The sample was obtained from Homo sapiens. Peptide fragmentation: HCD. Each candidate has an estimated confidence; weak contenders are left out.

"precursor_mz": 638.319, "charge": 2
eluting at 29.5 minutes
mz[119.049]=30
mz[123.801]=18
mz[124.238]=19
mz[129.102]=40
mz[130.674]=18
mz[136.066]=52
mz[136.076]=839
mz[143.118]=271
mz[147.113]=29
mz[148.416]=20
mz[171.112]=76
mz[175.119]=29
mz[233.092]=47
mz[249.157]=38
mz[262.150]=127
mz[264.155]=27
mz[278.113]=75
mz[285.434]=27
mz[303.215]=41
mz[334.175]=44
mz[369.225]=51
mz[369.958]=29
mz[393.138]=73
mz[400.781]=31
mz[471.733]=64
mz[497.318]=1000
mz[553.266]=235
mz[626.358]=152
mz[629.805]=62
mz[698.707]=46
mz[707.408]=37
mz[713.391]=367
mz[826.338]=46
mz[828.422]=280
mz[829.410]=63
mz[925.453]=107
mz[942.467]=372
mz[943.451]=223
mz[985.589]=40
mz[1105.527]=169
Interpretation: GLYNDSEPPRK
Match confidence: 0.99
Runners-up: none in contention
Modified residues: none
Matched intensity: 79%
Backbone bonds with an ion: 8 of 10
Organism: Homo sapiens
Precursor neutral mass: 1274.623 Da
Assignments: {"y4": 497.32, "imm. Y": 136.08, "y8": 942.47, "y6": 713.39, "y7": 828.42, "a2": 143.12, "y9 2+": 553.27, "y9": 1105.53, "y5": 626.36, "b2": 171.11, "int. YN": 278.11, "int. YND": 393.14, "y8 2+": 471.73, "parent-NH3 2+": 629.81, "b3": 334.18, "y2": 303.22, "y1-H2O": 129.10, "y1": 147.11}